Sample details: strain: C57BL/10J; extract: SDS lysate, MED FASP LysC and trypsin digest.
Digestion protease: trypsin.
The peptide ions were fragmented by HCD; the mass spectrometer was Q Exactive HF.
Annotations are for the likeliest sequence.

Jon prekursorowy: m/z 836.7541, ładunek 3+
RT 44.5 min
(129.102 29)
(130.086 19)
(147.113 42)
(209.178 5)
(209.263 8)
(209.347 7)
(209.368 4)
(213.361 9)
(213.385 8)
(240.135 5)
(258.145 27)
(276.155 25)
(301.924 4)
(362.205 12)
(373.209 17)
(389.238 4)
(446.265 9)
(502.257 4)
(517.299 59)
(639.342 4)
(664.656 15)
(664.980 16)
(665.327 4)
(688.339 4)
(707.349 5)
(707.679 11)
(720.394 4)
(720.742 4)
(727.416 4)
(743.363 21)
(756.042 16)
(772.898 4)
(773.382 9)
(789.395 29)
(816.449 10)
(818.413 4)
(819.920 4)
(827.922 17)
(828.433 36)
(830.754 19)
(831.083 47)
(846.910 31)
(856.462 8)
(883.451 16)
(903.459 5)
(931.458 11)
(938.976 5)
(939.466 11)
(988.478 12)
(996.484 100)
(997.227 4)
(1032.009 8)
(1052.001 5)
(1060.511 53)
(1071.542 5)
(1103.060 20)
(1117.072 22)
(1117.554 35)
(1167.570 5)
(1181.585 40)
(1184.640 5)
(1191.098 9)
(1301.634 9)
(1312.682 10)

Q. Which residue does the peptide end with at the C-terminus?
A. K = lysine.

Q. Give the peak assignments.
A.
y1: 147.113
y2: 276.155
y3: 389.238
y4: 446.265
y5: 517.299
y8: 816.449
y9: 931.458
y16++: 883.451
y20+++: 756.042
b6: 743.363
b7: 856.462
b10++: 639.342
b13++: 789.395
b14++: 846.910
b15++: 903.459
b16++: 938.976
b17++: 996.484
b18++: 1032.009
b19++: 1060.511
b20++: 1117.072
b21++: 1181.585
y1-H2O: 129.102
y1-NH3: 130.086
y2-H2O: 258.145
b19-NH3++: 1052.001
prec-H2O+++: 830.754
prec-NH3+++: 831.083

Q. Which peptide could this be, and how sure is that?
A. {"IETQRDIHQRANDDLADAGLEK": "99%"}
Another precursor seems to contribute: ETNRLLESQLQSQK (2+), giving y3 362.205, b6 727.416, b9 1071.542, b10 1184.640